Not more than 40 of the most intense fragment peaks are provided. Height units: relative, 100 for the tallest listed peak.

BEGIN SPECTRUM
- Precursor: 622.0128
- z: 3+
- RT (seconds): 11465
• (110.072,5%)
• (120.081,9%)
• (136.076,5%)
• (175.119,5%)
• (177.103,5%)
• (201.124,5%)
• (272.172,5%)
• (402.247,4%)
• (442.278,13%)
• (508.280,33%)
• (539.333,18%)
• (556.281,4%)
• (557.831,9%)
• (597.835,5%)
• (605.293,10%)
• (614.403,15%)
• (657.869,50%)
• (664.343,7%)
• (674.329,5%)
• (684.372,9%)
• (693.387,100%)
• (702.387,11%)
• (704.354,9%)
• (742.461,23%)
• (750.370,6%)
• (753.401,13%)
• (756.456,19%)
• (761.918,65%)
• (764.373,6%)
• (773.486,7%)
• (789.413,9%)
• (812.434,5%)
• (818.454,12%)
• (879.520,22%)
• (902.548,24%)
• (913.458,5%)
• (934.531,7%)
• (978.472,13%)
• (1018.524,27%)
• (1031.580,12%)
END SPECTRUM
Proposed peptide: DLIHAAENNIFVVRPR - high
Formula: C83H134N26O23 | Calculated mass: 1863.0115 Da | Cleavages seen: 9 of 15 | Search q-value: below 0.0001 | Observed mass: 1863.017 Da | Residues whose order the peaks leave open: D1-L2, A6-E7, F11-R14
Ions assigned:
- y12^2, 693.387
- y13^2, 761.918
- y11^2, 657.869
- y13^3, 508.280
- y6-17, 756.456
- y13-17^2, 753.401
- b9, 978.472
- y14^2, 818.454
- y9^2, 557.831
- imm F, 120.081
- y6, 773.486
- b7, 750.370
- y2, 272.172
- y1, 175.119
- a2, 201.124
- imm H, 110.072

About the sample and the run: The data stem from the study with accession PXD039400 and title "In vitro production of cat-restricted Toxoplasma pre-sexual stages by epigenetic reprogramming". Species in the dataset: Homo sapiens and Toxoplasma gondii RH. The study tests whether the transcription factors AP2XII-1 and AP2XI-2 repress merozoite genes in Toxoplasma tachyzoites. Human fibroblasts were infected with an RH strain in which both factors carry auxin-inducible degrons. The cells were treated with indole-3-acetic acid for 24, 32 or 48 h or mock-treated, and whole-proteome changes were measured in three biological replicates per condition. Sample conditions: strain: RH AP2XII-1 mAID / AP2XI-2 mAID; material: infected human foreskin fibroblast cells; genotype: AP2XII-1 and AP2XI-2 conditional double knockdown (auxin-inducible degron); treatment: indole-3-acetic acid (AP2 depletion); time: 48 h; medium: DMEM with 10% fetal bovine serum. Peptides were produced with trypsin as the protease. Instrument = Q Exactive HF.